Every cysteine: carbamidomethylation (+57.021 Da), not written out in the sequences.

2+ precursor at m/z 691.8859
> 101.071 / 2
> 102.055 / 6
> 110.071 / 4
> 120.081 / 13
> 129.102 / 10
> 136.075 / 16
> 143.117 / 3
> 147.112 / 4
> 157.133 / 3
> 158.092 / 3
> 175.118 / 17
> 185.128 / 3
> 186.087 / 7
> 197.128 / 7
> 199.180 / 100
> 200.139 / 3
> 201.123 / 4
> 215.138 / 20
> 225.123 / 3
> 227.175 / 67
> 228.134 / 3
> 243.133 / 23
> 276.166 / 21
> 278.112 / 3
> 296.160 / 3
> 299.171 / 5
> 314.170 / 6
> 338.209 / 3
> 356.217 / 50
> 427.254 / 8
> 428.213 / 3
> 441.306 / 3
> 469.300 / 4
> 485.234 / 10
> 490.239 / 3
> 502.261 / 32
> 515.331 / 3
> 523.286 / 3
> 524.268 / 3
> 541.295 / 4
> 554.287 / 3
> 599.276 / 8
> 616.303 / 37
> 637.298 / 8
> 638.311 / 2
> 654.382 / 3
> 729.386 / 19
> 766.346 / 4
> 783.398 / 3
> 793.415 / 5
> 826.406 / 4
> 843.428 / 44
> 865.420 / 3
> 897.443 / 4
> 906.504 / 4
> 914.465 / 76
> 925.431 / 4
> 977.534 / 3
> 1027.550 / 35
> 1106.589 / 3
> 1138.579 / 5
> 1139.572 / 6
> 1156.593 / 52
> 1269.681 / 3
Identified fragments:
199.180,a2
914.465,y8
227.175,b2
1156.593,y10
356.217,b3
843.428,y7
616.303,y5
1027.550,y9
502.261,y4
243.133,int IE
276.166,y2
215.138,int IE-CO
729.386,y6
175.118,y1
485.234,y4-NH3
599.276,y5-NH3
427.254,int IEIA
186.087,int AN
102.055,E immonium
1139.572,y10-NH3
314.170,int EIA
299.171,int IAN
1138.579,y10-H2O
469.300,b4
897.443,y8-NH3
826.406,y7-NH3
228.134,int NI
185.128,int IA
428.213,int EIAN
1269.681,y11
200.139,int NI-CO
441.306,a4
296.160,int EIA-H2O
158.092,y1-NH3
654.382,b6
225.123,int IE-H2O
157.133,int IA-CO
338.209,b3-H2O
Candidate: IIEIANINPETR (near certain)
Modified residues: none; Chemical formula: C60H103N17O20; Intensity explained: 85%; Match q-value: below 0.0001; Protein: Small ribosomal subunit protein uS13c (rps13, A0T0J8); Precursor neutral mass: 1381.757 Da; Order not fixed by the main ion series: P9-E10

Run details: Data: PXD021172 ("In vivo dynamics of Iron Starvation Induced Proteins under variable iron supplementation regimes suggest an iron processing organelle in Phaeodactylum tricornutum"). Source species: Phaeodactylum tricornutum. The sample: material: cells. Peptides were generated by digestion with trypsin. Which instrument? Q Exactive Plus.